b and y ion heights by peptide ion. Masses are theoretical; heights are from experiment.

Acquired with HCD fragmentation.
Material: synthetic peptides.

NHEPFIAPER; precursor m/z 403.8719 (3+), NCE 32
175.119 54 y(1)
201.111 25 y(3)++
236.629 5 y(4)++
252.109 59 b(2)
304.162 13 y(2)
381.152 84 b(3)
401.214 100 y(3)
472.251 82 y(4)
478.204 25 b(4)
585.336 21 y(5)
625.273 46 b(5)
738.357 7 b(6)

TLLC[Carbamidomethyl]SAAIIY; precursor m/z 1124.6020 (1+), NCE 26
215.139 3 b(2)
295.165 2 y(2)
328.223 5 b(3)
488.254 8 b(4)
575.286 4 b(5)
646.323 19 b(6)
717.360 100 b(7)
797.386 2 y(7)
830.444 86 b(8)
943.528 24 b(9)

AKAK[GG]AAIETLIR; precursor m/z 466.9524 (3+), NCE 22
175.119 11 y(1)
200.139 10 b(2)
201.147 3 y(3)++
251.671 3 y(4)++
257.161 2 b(4)++
271.176 2 b(3)
288.203 15 y(2)
292.679 3 b(5)++
316.192 5 y(5)++
328.198 21 b(6)++
372.734 14 y(6)++
384.740 29 b(7)++
401.287 22 y(3)
449.261 19 b(8)++
499.785 9 b(9)++
502.335 71 y(4)
513.314 8 b(4)
556.327 2 b(10)++
584.351 12 b(5)
600.359 8 y(10)++
631.377 100 y(5)
655.389 59 b(6)
744.461 22 y(6)
768.473 23 b(7)
815.499 4 y(7)
886.536 4 y(8)
897.515 5 b(8)

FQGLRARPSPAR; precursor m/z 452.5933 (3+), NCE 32
175.119 72 y(1)
264.150 7 y(5)++
276.134 31 b(2)
333.156 7 b(3)
342.201 3 y(6)++
343.209 17 y(3)
377.720 17 y(7)++
415.243 72 b(7)++
430.241 10 y(4)
527.294 100 y(5)
540.823 41 y(10)++
591.331 41 b(11)++
602.341 7 b(5)
604.852 14 y(11)++

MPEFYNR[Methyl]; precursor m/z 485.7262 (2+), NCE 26
189.135 2 y(1)
229.101 4 b(2)
303.178 3 y(2)
358.143 6 b(3)
420.206 100 y(6)++
466.241 10 y(3)
505.212 1 b(4)
613.309 22 y(4)
742.352 24 y(5)
839.405 35 y(6)

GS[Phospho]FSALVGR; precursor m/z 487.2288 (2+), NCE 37
175.119 13 y(1)
232.140 16 y(2)
331.209 25 y(3)
444.293 36 y(4)
515.330 44 y(5)
602.362 100 y(6)
749.430 4 y(7)

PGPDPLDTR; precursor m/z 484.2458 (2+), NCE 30
155.081 18 b(2)
175.119 2 y(1)
252.134 2 b(3)
276.167 60 y(2)
301.169 10 y(5)++
358.682 1 y(6)++
367.161 42 b(4)
391.194 2 y(3)
407.209 19 y(7)++
435.719 6 y(8)++
504.278 3 y(4)
601.330 100 y(5)
692.325 12 b(7)
716.357 10 y(6)
813.410 13 y(7)
870.432 33 y(8)

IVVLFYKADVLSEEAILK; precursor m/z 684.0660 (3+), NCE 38
147.113 18 y(1)
213.160 100 b(2)
260.197 23 y(2)
312.228 23 b(3)
373.281 8 y(3)
425.312 3 b(4)
444.318 11 y(4)
573.361 8 y(5)
658.377 7 y(12)++
702.403 6 y(6)
739.909 1 y(13)++
789.435 24 y(7)
902.519 12 y(8)
1001.588 6 y(9)
1049.603 7 b(9)
1116.615 9 y(10)
1148.671 1 b(10)
1187.652 16 y(11)
1315.747 6 y(12)